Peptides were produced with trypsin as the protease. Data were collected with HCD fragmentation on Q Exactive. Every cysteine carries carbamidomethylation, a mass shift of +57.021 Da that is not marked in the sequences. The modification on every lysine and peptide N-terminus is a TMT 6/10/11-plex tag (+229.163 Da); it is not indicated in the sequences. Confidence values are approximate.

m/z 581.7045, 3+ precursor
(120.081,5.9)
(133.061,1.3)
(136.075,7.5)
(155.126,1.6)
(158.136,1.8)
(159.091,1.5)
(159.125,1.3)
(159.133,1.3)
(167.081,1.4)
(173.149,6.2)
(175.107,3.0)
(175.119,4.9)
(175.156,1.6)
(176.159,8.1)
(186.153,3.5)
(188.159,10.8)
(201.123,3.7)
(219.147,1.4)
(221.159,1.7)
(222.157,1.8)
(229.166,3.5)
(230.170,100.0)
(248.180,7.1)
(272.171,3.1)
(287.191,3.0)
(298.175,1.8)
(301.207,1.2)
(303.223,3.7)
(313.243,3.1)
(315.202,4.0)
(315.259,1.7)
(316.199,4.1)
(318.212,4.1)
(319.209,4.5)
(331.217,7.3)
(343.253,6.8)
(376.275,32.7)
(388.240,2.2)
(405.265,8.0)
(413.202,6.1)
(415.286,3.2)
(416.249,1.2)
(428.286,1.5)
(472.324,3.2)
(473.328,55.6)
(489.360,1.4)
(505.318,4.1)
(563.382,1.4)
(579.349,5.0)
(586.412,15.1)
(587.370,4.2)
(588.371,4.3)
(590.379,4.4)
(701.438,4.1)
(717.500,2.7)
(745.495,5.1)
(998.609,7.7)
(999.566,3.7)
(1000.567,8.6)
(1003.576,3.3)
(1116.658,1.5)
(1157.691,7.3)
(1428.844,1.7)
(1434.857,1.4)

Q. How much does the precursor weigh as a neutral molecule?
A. Take the m/z, subtract 1.00728, multiply what remains by 3, and you get 1742.092 Da.

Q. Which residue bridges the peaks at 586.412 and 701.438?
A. The interval measures 115.026 and matches aspartate (D), residue mass 115.027.

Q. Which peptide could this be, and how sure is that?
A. TGKPSLDLPK [99%]

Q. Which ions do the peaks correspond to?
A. 376.275 -> y(1); 473.328 -> y(2); 586.412 -> y(3); 701.438 -> y(4); 998.609 -> y(7); 331.217 -> b(1); 388.240 -> b(2); 745.495 -> b(3); 1157.691 -> b(7); 579.349 -> b(7)^2; 303.223 -> a(1); 717.500 -> a(3); 298.175 -> int. PSL; 413.202 -> int. PSLD; 230.170 -> intact tag

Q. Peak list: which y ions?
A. y1, y2, y3, y4 and y7.